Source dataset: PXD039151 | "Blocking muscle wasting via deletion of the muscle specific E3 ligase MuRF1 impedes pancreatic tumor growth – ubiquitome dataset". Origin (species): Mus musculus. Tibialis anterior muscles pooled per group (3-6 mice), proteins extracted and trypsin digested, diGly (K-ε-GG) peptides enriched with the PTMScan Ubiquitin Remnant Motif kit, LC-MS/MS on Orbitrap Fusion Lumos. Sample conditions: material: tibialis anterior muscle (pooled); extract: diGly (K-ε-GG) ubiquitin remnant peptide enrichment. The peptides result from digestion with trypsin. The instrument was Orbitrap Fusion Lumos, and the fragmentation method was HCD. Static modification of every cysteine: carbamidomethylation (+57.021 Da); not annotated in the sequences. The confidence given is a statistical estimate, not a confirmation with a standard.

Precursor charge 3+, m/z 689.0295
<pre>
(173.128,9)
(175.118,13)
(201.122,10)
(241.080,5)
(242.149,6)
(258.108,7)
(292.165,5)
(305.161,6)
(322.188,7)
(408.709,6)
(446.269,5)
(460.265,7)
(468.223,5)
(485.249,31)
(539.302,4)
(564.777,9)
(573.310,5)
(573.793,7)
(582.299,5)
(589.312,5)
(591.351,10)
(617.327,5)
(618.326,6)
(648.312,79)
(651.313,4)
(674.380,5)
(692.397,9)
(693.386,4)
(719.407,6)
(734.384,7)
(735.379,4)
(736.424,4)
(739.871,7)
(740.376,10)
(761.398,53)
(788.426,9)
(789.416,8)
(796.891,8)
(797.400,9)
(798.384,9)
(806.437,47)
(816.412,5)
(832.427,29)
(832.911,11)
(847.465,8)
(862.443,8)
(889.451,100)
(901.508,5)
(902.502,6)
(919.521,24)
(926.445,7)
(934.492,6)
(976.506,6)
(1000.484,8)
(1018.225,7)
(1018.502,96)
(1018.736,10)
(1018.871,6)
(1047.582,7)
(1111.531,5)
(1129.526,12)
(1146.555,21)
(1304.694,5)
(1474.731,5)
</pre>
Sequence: LSYKVTNLQEGAIYYFR 99%
Elemental formula: C97H145N23O27; Monoisotopic mass: 2064.0680 Da; Error: -0.7 ppm; Bond coverage: 14 of 16; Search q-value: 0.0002; Taxon: Mus musculus; Stretches of unproven order: Y3-V5
Assignments: 173.128 a2, 175.118 y1, 201.122 b2, 242.149 internal LQ, 258.108 internal QE, 292.165 internal YK, 305.161 y2-NH3, 322.188 y2, 460.265 b8 2+, 468.223 y3-NH3, 485.249 y3, 564.777 y9-H2O 2+, 591.351 b5, 617.327 b11 2+, 648.312 y4, 674.380 b6-H2O, 692.397 b6, 761.398 y5, 788.426 b7-H2O, 789.416 b7-NH3, 806.437 b7, 832.427 y6, 889.451 y7, 901.508 b8-H2O, 902.502 b8-NH3, 919.521 b8, 976.506 y16 2+, 1000.484 y8-H2O, 1018.502 y8, 1047.582 b9, 1129.526 y9-NH3, 1146.555 y9, 1304.694 b12, 1474.731 y12